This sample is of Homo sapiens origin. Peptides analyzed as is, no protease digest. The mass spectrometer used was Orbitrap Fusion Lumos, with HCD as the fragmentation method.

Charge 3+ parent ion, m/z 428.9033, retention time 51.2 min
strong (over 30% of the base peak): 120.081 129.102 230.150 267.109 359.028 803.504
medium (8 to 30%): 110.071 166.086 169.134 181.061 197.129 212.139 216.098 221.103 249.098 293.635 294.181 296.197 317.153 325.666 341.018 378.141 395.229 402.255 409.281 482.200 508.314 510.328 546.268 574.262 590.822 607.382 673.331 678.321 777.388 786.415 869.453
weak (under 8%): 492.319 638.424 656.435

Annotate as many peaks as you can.
166.086 y1 +F | 294.181 y2 +K | 395.229 y3 +T | 508.314 y4 +L | 607.382 y5 +V | 803.504 y7 +PV | 402.255 y7^2+ | 216.098 b2 +SQ | 482.200 b4 +EH | 678.321 b6 +PV | 777.388 b7 +V | 590.822 y10-17^2+ | 296.197 int. PVV | 409.281 int. PVVL | 510.328 int. PVVLT | 638.424 int. PVVLTK | 110.071 imm H | 120.081 imm F

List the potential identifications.
SQEHPVVLTKF
Probability: 0.99